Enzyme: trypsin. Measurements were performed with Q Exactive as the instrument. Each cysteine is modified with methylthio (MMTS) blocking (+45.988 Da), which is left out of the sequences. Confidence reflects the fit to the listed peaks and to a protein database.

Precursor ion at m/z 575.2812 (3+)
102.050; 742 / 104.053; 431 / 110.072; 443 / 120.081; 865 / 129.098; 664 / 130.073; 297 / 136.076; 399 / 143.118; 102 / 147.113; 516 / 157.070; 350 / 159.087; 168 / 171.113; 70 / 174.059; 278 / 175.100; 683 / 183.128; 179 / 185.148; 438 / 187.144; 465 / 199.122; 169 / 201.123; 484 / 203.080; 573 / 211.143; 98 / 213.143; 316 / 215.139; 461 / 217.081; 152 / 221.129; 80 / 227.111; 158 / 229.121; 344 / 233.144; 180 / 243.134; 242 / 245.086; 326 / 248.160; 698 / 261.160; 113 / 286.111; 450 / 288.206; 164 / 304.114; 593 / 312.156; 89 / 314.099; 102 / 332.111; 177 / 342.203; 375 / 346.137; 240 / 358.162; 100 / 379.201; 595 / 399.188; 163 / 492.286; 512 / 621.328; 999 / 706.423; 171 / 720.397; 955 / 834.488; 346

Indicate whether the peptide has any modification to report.
Modifications to report: none.

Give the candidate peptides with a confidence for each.
SDTITEDELVELMTK (99%)

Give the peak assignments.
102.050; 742 unassigned / 104.053; 431 imm(M) / 110.072; 443 unassigned / 120.081; 865 unassigned / 129.098; 664 unassigned / 130.073; 297 unassigned / 136.076; 399 unassigned / 143.118; 102 unassigned / 147.113; 516 y1 / 157.070; 350 unassigned / 159.087; 168 unassigned / 171.113; 70 unassigned / 174.059; 278 unassigned / 175.100; 683 unassigned / 183.128; 179 unassigned / 185.148; 438 unassigned / 187.144; 465 unassigned / 199.122; 169 unassigned / 201.123; 484 unassigned / 203.080; 573 unassigned / 211.143; 98 unassigned / 213.143; 316 unassigned / 215.139; 461 unassigned / 217.081; 152 unassigned / 221.129; 80 unassigned / 227.111; 158 unassigned / 229.121; 344 unassigned / 233.144; 180 unassigned / 243.134; 242 unassigned / 245.086; 326 unassigned / 248.160; 698 y2 / 261.160; 113 unassigned / 286.111; 450 unassigned / 288.206; 164 unassigned / 304.114; 593 b3 / 312.156; 89 unassigned / 314.099; 102 unassigned / 332.111; 177 unassigned / 342.203; 375 int. ELV / 346.137; 240 unassigned / 358.162; 100 int. DEL / 379.201; 595 y3 / 399.188; 163 b4-H2O / 492.286; 512 y4 / 621.328; 999 y5 / 706.423; 171 unassigned / 720.397; 955 y6 / 834.488; 346 unassigned

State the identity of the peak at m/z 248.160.
m/z: 248.160 | Ion: y2 | Description: the last 2 residues (TK), charge 1+

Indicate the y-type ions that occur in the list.
y1, y2, y3, y4, y5 and y6.